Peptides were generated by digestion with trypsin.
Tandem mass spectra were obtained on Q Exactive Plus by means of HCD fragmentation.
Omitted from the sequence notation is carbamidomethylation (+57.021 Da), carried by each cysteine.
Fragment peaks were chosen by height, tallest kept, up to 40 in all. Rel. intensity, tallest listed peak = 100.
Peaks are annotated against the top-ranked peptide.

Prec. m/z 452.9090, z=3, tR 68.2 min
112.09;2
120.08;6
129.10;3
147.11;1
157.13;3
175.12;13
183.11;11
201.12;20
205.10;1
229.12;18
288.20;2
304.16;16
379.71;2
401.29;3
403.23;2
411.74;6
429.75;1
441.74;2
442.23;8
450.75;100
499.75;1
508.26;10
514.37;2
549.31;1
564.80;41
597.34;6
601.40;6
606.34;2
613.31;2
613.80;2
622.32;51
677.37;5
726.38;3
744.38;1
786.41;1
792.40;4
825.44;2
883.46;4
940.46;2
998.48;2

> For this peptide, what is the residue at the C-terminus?
R = arginine.

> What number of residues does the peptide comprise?
11 residues.

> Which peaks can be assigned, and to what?
y1 +R at 175.12, y2 +E at 304.16, y7²⁺ at 450.75, y8²⁺ +D at 508.26, y9²⁺ +L at 564.80, y10²⁺ +D at 622.32, b2 +LD at 229.12, y6-NH3 at 786.41, y7-NH3 at 883.46, y7-H2O²⁺ at 441.74, y7-NH3²⁺ at 442.23, y8-NH3 at 998.48, y8-NH3²⁺ at 499.75, y10-H2O²⁺ at 613.31, y10-NH3²⁺ at 613.80, a2 at 201.12, PTRLE internal at 597.34, PTRLEE internal at 726.38, imm R-NH3 at 112.09

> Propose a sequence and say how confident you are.
LDLDPTRLEER
Probability correct: 99%
Other possibilities: n/a

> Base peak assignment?
The peak at m/z 450.75 comes from y7²⁺, that is, the last 7 residues (PTRLEER), charge 2+.